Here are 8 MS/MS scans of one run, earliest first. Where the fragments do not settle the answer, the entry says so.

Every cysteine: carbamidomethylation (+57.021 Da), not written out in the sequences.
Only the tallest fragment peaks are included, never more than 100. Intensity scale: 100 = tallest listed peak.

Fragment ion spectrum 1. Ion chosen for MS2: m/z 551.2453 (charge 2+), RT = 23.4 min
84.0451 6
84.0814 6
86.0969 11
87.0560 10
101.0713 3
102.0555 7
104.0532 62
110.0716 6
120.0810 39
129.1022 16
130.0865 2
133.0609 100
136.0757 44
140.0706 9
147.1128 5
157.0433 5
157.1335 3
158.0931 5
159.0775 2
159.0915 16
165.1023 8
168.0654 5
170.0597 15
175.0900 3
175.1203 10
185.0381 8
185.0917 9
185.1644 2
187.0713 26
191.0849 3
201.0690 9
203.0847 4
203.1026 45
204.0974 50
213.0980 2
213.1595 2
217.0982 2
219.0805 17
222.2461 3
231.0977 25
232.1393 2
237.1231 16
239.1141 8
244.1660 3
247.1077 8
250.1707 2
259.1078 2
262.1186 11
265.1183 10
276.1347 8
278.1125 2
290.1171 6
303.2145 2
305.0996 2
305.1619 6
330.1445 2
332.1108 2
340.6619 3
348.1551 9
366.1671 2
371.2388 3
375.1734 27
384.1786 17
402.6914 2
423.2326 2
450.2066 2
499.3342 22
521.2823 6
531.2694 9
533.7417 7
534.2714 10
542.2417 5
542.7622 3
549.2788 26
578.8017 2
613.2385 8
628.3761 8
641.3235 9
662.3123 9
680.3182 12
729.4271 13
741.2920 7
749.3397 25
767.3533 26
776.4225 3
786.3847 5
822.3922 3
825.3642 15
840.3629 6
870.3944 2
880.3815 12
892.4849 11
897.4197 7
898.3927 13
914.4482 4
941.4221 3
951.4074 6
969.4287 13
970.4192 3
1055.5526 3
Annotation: 133.0609 [y1] | 204.0974 [y2] | 239.1141 [b2] | 450.2066 [b5] | 549.2788 [b6] | 680.3182 [b7] | 340.6619 [b7++] | 767.3533 [b8] | 384.1786 [b8++] | 898.3927 [b9] | 969.4287 [b10] | 187.0713 [y2-NH3] | 375.1734 [b4-H2O] | 531.2694 [b6-H2O] | 662.3123 [b7-H2O] | 749.3397 [b8-H2O] | 880.3815 [b9-H2O] | 521.2823 [a6] | 870.3944 [a9] | 542.2417 [precursor-H2O++] | 159.0775 [TG internal] | 175.0900 [MA-CO internal] | 191.0849 [MS-CO internal] | 201.0690 [MS-H2O internal] | 203.0847 [MA internal] | 219.0805 [MS internal] | 290.1171 [SMA internal] | 87.0560 [N immonium] | 104.0532 [M immonium] | 110.0716 [H immonium]
Best match: HTGPGVMSMAN (prob. 0.99)

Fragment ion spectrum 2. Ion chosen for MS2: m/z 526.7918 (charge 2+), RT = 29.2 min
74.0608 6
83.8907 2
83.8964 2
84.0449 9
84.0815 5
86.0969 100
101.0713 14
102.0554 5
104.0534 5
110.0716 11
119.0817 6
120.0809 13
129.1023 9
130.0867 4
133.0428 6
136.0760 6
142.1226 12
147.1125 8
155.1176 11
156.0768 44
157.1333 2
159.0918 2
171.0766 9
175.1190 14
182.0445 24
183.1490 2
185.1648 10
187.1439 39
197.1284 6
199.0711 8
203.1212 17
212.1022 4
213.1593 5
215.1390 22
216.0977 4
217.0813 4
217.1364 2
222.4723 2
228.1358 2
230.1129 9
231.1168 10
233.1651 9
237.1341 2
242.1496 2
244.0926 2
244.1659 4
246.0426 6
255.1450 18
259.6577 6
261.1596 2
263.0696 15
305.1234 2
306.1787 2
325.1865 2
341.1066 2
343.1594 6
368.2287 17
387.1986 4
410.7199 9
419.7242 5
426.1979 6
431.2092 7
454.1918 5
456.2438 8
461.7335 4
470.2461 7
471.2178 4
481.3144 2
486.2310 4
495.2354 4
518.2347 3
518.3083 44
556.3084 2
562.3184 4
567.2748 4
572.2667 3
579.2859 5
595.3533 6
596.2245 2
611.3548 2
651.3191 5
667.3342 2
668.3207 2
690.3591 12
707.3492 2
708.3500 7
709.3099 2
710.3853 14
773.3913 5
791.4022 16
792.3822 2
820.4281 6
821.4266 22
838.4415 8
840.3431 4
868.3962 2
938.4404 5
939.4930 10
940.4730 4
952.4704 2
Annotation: 156.0768 [y1] | 255.1450 [y2] | 368.2287 [y3] | 481.3144 [y4] | 595.3533 [y5] | 710.3853 [y6] | 838.4415 [y7] | 419.7242 [y7++] | 939.4930 [y8] | 470.2461 [y8++] | 215.1390 [b2] | 572.2667 [b5] | 237.1341 [y2-H2O] | 820.4281 [y7-H2O] | 410.7199 [y7-H2O++] | 461.7335 [y8-NH3++] | 197.1284 [b2-H2O] | 325.1865 [b3-H2O] | 667.3342 [b6-H2O] | 668.3207 [b6-NH3] | 187.1439 [a2] | 185.1648 [LV-CO internal] | 212.1022 [TQ-H2O internal] | 213.1593 [LV internal] | 216.0977 [QD-CO internal] | 228.1358 [NI internal] | 230.1129 [TQ internal] | 244.0926 [QD internal] | 343.1594 [DNI internal] | 456.2438 [DNIL internal] | 471.2178 [QDNI internal] | 74.0608 [T immonium] | 84.0449 [Q-NH3 immonium] | 86.0969 [L/I immonium] | 101.0713 [Q immonium] | 110.0716 [H immonium]
Best match: ITQDNILVH (prob. 0.99)

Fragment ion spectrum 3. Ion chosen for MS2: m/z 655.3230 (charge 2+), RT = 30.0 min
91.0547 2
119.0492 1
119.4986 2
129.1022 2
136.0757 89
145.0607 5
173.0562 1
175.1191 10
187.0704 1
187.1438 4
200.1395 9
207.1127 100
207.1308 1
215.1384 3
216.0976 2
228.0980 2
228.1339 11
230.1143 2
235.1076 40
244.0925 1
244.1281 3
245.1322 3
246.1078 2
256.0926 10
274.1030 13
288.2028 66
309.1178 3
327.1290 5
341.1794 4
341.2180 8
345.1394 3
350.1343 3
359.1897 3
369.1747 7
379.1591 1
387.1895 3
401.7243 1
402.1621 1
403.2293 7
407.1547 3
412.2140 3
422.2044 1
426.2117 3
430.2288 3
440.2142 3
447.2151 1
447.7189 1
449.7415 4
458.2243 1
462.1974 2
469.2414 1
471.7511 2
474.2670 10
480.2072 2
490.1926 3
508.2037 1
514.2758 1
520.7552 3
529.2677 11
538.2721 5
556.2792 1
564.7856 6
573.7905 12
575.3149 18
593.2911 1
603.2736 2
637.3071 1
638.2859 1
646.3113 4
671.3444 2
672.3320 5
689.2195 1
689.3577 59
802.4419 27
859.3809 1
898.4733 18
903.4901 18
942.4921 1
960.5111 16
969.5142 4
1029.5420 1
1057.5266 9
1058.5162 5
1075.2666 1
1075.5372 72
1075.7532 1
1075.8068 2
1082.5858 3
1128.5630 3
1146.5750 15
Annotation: 175.1191 [y1] | 288.2028 [y2] | 403.2293 [y3] | 474.2670 [y4] | 575.3149 [y5] | 689.3577 [y6] | 802.4419 [y7] | 401.7243 [y7++] | 903.4901 [y8] | 960.5111 [y9] | 1075.5372 [y10] | 538.2721 [y10++] | 1146.5750 [y11] | 573.7905 [y11++] | 235.1076 [b2] | 350.1343 [b3] | 407.1547 [b4] | 508.2037 [b5] | 671.3444 [y6-H2O] | 672.3320 [y6-NH3] | 942.4921 [y9-H2O] | 471.7511 [y9-H2O++] | 1057.5266 [y10-H2O] | 1058.5162 [y10-NH3] | 529.2677 [y10-H2O++] | 1128.5630 [y11-H2O] | 564.7856 [y11-H2O++] | 490.1926 [b5-H2O] | 603.2736 [b6-H2O] | 207.1127 [a2] | 379.1591 [a4] | 480.2072 [a5] | 646.3113 [precursor-H2O++] | 145.0607 [N[Deamidated]G-CO internal] | 173.0562 [N[Deamidated]G internal] | 187.0704 [AN[Deamidated] internal] | 187.1438 [TI-CO internal] | 200.1395 [IN-CO internal] | 215.1384 [TI internal] | 216.0976 [NT internal] | 228.1339 [IN internal] | 244.0925 [AN[Deamidated]G internal] | 256.0926 [N[Deamidated]GT-H2O internal] | 274.1030 [N[Deamidated]GT internal] | 345.1394 [AN[Deamidated]GT internal] | 387.1895 [N[Deamidated]GTI internal] | 402.1621 [NTAD internal] | 430.2288 [TINT internal] | 136.0757 [Y immonium]
Best match: YAN[Deamidated]GTINTADLR (prob. 0.99)

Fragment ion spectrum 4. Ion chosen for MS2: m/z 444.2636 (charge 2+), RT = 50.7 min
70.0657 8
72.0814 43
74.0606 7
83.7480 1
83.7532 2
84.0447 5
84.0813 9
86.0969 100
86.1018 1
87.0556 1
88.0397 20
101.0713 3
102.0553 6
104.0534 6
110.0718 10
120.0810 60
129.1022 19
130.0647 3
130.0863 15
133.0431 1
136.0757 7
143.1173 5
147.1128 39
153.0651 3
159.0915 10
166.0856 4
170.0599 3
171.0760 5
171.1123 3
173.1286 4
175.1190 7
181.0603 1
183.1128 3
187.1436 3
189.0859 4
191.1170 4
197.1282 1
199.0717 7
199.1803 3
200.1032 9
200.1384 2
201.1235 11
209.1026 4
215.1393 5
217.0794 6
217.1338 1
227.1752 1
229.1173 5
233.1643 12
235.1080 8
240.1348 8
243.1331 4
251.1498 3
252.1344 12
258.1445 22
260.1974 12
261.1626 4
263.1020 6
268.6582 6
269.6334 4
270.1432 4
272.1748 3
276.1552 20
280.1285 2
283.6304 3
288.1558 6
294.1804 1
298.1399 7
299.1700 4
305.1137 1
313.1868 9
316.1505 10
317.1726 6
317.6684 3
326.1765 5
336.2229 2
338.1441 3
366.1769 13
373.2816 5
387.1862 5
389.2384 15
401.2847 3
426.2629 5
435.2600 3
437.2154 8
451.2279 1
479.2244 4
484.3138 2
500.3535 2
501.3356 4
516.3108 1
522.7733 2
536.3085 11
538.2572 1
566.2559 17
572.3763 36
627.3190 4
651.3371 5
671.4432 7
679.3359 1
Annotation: 147.1128 [y1] | 260.1974 [y2] | 373.2816 [y3] | 501.3356 [y4] | 572.3763 [y5] | 671.4432 [y6] | 336.2229 [y6++] | 217.0794 [b2] | 316.1505 [b3] | 387.1862 [b4] | 129.1022 [y1-H2O] | 130.0863 [y1-NH3] | 484.3138 [y4-NH3] | 199.0717 [b2-H2O] | 298.1399 [b3-H2O] | 88.0397 [a1] | 189.0859 [a2] | 288.1558 [a3] | 435.2600 [precursor-H2O++] | 143.1173 [VA-CO internal] | 171.1123 [VA internal] | 173.1286 [TV-CO internal] | 183.1128 [TV-H2O internal] | 199.1803 [IL-CO internal] | 200.1032 [AQ internal] | 201.1235 [TV internal] | 227.1752 [IL internal] | 299.1700 [VAQ internal] | 313.1868 [AQI internal] | 72.0814 [V immonium] | 74.0606 [T immonium] | 84.0447 [Q-NH3 immonium] | 84.0813 [K-NH3 immonium] | 86.0969 [L/I immonium] | 101.0713 [Q immonium]
Best match: [Formyl]-STVAQILK (prob. 0.50); else S[Formyl]TVAQILK (prob. 0.30); else ST[Formyl]VAQILK (prob. 0.10)
Positional isomers that this scan does not fully resolve.

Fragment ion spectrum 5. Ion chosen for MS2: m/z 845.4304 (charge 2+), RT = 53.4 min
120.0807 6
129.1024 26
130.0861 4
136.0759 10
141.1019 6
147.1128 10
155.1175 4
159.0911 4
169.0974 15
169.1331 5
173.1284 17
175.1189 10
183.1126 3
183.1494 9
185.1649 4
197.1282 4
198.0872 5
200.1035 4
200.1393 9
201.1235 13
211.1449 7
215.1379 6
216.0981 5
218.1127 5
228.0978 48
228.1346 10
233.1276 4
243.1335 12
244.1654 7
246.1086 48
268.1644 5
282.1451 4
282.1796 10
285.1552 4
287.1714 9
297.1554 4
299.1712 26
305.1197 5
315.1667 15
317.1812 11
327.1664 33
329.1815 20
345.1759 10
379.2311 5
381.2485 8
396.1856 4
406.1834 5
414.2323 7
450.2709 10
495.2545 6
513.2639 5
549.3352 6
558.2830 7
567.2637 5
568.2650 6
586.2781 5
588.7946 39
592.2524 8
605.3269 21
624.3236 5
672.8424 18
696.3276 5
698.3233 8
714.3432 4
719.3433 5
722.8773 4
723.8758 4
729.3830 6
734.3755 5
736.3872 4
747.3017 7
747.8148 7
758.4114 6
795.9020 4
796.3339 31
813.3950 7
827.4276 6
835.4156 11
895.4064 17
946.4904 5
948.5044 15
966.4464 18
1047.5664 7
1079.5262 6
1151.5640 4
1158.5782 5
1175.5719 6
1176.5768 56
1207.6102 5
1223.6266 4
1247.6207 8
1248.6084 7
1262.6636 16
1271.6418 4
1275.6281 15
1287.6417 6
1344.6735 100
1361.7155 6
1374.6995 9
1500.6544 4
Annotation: 175.1189 [y1] | 406.1834 [y3] | 592.2524 [y5] | 796.3339 [y7] | 895.4064 [y8] | 966.4464 [y9] | 1079.5262 [y10] | 1176.5768 [y11] | 588.7946 [y11++] | 1247.6207 [y12] | 624.3236 [y12++] | 1344.6735 [y13] | 672.8424 [y13++] | 246.1086 [b3] | 345.1759 [b4] | 513.2639 [b6] | 1158.5782 [y11-H2O] | 228.0978 [b3-H2O] | 327.1664 [b4-H2O] | 495.2545 [b6-H2O] | 218.1127 [a3] | 317.1812 [a4] | 141.1019 [PA-CO internal] | 169.0974 [PA internal] | 169.1331 [VP-CO internal] | 173.1284 [TV-CO internal] | 183.1126 [TV-H2O internal] | 183.1494 [PL-CO internal] | 197.1282 [VP internal] | 201.1235 [TV internal] | 211.1449 [PL internal] | 228.1346 [AVG internal] | 268.1644 [VPA internal] | 282.1796 [APL internal] | 379.2311 [PAPL internal] | 381.2485 [PLAV internal] | 450.2709 [PAPLA internal] | 549.3352 [PAPLAV internal] | 120.0807 [F immonium]
Best match: SGTVPAPLAVGFGEACR as its M+1 isotope (prob. 0.99)

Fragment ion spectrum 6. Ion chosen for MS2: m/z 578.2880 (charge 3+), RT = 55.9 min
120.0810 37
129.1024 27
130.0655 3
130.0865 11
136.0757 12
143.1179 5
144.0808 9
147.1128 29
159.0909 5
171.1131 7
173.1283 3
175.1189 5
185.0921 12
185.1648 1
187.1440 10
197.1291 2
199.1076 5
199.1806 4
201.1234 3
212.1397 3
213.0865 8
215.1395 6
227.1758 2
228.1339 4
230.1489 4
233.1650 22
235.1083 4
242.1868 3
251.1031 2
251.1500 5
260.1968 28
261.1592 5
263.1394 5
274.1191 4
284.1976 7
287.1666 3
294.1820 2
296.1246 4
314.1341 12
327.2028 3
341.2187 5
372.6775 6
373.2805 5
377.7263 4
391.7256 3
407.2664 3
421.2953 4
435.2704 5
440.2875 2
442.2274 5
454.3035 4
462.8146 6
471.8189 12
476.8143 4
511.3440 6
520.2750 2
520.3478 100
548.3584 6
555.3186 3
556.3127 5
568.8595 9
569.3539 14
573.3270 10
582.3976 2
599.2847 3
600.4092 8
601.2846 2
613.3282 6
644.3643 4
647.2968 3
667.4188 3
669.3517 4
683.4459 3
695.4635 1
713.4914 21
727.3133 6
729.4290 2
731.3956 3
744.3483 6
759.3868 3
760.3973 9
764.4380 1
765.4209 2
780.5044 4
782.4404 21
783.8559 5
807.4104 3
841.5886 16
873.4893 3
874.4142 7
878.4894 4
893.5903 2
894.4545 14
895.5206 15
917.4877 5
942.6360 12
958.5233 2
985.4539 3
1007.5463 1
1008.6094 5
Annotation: 147.1128 [y1] | 260.1968 [y2] | 573.3270 [y5] | 287.1666 [y5++] | 644.3643 [y6] | 759.3868 [y7] | 874.4142 [y8] | 215.1395 [b2] | 129.1024 [y1-H2O] | 130.0865 [y1-NH3] | 242.1868 [y2-H2O] | 555.3186 [y5-H2O] | 985.4539 [y9-NH3] | 197.1291 [b2-H2O] | 599.2847 [b5-H2O] | 187.1440 [a2] | 159.0909 [W immonium]
Best match: TLESWIQDDAPSEIK as its M+1 isotope (prob. 0.99)

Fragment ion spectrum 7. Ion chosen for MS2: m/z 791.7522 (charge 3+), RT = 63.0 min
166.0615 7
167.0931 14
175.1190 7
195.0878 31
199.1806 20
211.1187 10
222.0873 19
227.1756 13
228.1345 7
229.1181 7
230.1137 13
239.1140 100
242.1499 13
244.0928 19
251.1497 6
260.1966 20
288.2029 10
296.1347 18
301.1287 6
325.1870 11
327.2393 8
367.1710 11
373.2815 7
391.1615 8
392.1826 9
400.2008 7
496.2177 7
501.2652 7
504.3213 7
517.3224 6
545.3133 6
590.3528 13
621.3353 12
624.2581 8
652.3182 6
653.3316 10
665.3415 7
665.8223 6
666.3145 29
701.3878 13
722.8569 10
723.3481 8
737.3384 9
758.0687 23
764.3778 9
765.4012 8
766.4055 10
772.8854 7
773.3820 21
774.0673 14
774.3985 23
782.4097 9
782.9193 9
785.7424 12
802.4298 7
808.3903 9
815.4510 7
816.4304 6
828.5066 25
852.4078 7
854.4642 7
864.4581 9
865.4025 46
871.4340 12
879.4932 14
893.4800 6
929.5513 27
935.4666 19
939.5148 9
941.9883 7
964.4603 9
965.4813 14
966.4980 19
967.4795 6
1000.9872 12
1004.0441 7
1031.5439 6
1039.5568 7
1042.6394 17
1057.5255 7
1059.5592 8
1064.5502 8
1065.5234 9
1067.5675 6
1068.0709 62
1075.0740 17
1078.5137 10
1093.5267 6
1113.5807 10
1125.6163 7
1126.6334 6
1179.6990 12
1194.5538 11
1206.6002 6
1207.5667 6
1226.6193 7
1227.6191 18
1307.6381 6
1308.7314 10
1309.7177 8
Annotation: 260.1966 [y2] | 373.2815 [y3] | 504.3213 [y4] | 828.5066 [y7] | 929.5513 [y8] | 1042.6394 [y9] | 1179.6990 [y10] | 590.3528 [y10++] | 1308.7314 [y11] | 854.4642 [y14++] | 939.5148 [y16++] | 1004.0441 [y17++] | 1039.5568 [y18++] | 1068.0709 [y19++] | 758.0687 [y20+++] | 239.1140 [b2] | 296.1347 [b3] | 367.1710 [b4] | 496.2177 [b5] | 666.3145 [b7] | 852.4078 [b8] | 1065.5234 [b10] | 1194.5538 [b11] | 722.8569 [b13++] | 773.3820 [b14++] | 871.4340 [b16++] | 935.4666 [b17++] | 1000.9872 [b18++] | 1057.5255 [b19++] | 1059.5592 [y19-NH3++] | 764.3778 [b14-H2O++] | 211.1187 [a2] | 785.7424 [precursor-H2O+++] | 167.0931 [HG-CO internal] | 195.0878 [HG internal] | 199.1806 [LL-CO internal] | 227.1756 [LL internal] | 228.1345 [VQ internal] | 229.1181 [VE internal] | 251.1497 [HL internal] | 301.1287 [WN internal] | 325.1870 [PVQ internal] | 400.2008 [WNV internal]
Best match: THGAQ[Deamidated]GLWNVEHLTPVQMLLK (prob. 0.98)

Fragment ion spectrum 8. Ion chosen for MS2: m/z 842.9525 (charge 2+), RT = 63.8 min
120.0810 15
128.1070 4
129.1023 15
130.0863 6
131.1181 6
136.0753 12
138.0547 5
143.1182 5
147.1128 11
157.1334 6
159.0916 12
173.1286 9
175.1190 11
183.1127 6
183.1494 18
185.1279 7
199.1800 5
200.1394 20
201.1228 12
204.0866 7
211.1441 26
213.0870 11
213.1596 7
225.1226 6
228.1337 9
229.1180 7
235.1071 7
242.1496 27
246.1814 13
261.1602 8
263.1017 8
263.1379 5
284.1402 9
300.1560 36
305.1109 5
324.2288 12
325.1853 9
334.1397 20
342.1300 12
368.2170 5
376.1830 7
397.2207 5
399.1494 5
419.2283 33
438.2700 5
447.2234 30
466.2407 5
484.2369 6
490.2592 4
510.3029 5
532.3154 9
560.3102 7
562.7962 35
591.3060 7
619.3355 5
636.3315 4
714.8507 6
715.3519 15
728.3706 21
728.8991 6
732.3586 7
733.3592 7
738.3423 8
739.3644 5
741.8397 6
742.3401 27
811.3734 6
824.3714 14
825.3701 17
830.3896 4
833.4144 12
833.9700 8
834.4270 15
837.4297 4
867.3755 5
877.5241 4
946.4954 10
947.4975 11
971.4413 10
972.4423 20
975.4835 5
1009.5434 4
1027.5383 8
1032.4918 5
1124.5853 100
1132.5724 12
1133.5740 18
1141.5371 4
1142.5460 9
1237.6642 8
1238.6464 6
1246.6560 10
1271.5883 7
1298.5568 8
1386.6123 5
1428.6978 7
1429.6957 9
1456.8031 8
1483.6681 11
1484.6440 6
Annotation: 490.2592 [y4] | 591.3060 [y5] | 728.3706 [y6] | 1027.5383 [y8] | 1124.5853 [y9] | 562.7962 [y9++] | 1237.6642 [y10] | 619.3355 [y10++] | 185.1279 [b2] | 300.1560 [b3] | 447.2234 [b4] | 560.3102 [b5] | 157.1334 [a2] | 419.2283 [a4] | 532.3154 [a5] | 334.1397 [ADF internal] | 397.2207 [LPW internal] | 120.0810 [F immonium] | 159.0916 [W immonium]
Best match: IADFLPWIHTTVRD as its M+1 isotope (prob. 0.99)

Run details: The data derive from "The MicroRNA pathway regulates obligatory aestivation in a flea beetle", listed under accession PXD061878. The material is from Psylliodes chrysocephalus. The sample: material: whole body, adult females (pool of 4). The peptides result from digestion with trypsin. Peptides were fragmented with HCD and the spectra were recorded on Q Exactive.